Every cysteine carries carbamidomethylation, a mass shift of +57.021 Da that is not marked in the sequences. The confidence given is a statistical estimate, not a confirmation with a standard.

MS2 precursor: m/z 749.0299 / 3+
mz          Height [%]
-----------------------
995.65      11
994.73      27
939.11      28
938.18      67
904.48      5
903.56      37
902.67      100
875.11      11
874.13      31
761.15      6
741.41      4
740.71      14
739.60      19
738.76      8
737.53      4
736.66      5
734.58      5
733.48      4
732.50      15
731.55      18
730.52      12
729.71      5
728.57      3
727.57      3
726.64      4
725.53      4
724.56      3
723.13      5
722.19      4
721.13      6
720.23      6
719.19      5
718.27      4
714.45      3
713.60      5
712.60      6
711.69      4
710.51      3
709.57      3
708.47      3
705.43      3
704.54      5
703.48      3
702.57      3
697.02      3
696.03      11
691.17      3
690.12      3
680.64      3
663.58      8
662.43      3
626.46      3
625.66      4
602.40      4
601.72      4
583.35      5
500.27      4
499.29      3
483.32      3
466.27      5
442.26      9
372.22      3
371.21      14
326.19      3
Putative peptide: CPIAGPECAQTRPVLEGSFR [low, 50%]; or CPLAGPECAQTRPVLEGSFR [low, 50%]
The I/L forms fit the peaks equally well.
Matched peaks under the best match: b3 (371.21), b3 isotope (372.22), b4 (442.26), y4 (466.27), b5 (499.29), y18^3+ (663.58), y19^3+ (696.03), y6 (708.47), y15^2+ (874.13), y16^2+ (902.67), y17^2+ (938.18), y18^2+ (994.73)

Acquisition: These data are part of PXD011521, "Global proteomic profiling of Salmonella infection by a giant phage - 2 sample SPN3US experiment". The study profiles the proteome of Salmonella enterica serovar Typhimurium cells infected with the giant phage SPN3US. It compares them with an uninfected culture at 20 minutes post infection. Each sample's gel lane was cut into six slices that were analysed separately. Enzyme used for proteolysis: trypsin. Instrument = LTQ Orbitrap Velos. Fragment tolerance: 0.5 m/z.